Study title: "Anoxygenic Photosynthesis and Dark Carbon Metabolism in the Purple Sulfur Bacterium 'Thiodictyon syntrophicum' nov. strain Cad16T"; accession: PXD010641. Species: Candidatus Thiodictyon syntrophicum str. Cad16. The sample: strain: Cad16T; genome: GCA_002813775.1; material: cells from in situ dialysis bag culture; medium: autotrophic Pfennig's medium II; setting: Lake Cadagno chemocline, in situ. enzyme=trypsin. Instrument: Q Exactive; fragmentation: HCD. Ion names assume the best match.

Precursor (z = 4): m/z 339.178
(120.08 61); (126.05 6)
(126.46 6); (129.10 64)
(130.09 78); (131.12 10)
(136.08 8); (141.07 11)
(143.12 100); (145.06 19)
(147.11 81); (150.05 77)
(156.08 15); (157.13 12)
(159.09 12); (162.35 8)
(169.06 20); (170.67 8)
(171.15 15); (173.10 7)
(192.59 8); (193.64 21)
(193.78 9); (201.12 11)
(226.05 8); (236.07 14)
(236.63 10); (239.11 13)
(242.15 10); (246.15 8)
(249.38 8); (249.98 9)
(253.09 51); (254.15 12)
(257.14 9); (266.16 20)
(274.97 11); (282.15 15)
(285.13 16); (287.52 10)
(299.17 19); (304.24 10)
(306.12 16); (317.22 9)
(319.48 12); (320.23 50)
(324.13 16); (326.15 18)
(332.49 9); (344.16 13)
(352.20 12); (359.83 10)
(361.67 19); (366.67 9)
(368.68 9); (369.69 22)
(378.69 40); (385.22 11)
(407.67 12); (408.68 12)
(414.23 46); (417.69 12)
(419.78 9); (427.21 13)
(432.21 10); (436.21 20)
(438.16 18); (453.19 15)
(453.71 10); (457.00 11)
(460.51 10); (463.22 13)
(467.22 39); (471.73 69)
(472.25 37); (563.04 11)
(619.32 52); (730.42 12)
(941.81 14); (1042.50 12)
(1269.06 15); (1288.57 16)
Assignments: 147.11 y1; 385.22 y3; 472.25 y4; 236.63 y4 2+; 619.32 y5; 378.69 y6 2+; 436.21 y7 2+; 471.73 y8 2+; 242.15 b2; 299.17 b3; 129.10 y1-H2O; 130.09 y1-NH3; 266.16 y2-H2O; 369.69 y6-H2O 2+; 427.21 y7-H2O 2+; 282.15 b3-NH3; 324.13 internal-ADH; 326.15 internal-STH; 120.08 imm(F)
First choice: IQGLADHFSTHK, firm
Elemental formula: C60H92N18O18
Calculated mass: 1352.6837 Da
Cleavages seen: 9 of 11
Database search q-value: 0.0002
From protein: Small ribosomal subunit protein uS15 (rpsO, A0A2K8U6G8)
Species: Candidatus Thiodictyon
Neutral mass: 1352.683 Da
Stretches of unproven order: I1-Q2, T10-H11